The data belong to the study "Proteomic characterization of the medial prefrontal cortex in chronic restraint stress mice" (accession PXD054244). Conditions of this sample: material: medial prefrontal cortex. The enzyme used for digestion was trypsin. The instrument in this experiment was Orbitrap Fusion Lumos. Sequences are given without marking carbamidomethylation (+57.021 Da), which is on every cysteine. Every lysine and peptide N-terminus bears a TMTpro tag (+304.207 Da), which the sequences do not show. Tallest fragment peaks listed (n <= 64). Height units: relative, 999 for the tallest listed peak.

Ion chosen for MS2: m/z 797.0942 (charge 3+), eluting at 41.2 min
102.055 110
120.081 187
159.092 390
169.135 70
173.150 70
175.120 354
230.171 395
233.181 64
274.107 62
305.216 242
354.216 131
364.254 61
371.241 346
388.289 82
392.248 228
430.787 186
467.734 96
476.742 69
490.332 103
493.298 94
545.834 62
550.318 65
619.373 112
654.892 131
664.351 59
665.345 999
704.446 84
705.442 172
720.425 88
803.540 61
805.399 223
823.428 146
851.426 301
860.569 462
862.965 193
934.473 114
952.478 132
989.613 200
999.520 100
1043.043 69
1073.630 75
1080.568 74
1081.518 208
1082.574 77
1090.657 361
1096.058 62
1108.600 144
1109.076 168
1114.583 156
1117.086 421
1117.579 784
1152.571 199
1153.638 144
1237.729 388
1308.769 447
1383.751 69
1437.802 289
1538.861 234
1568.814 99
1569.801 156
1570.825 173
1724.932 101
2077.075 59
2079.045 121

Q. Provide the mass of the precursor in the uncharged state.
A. Taking the proton mass 1.00728 off the m/z and then multiplying by 3 gives 2388.261 Da.

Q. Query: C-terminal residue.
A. Arginine (R)

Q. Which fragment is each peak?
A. y1 = 175.120, y3 = 371.241, y4 = 803.540, y5 = 860.569, y5 2+ = 430.787, y6 = 989.613, y7 = 1090.657, y7 2+ = 545.834, y8 = 1237.729, y8 2+ = 619.373, y9 = 1308.769, y9 2+ = 654.892, y10 = 1437.802, y11 = 1538.861, y12 = 1724.932, y12 2+ = 862.965, y15 2+ = 999.520, b1 = 392.248, b2 = 493.298, b3 = 550.318, b4 = 665.345, b5 = 851.426, b6 = 952.478, b7 = 1081.518, y3-NH3 = 354.216, y7-NH3 = 1073.630, b6-H2O = 934.473, a1 = 364.254, a5 = 823.428, int. TGD = 274.107, int. GK = 490.332, int. TEGK = 720.425, immonium E = 102.055, immonium F = 120.081, immonium W = 159.092, whole tag = 305.216

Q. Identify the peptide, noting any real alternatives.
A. STGDWTEAFTEGKPVR
Est. probability: 99%

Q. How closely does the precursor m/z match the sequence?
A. Calculated m/z 797.0930 implies an error of +1.5 ppm.

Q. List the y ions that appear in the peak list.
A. y1, y3, y4, y5, y6, y7, y8, y9, y10, y11, y12 and y15.

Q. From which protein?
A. Reticulon-3 (Rtn3, Q9ES97), residues 387 to 402.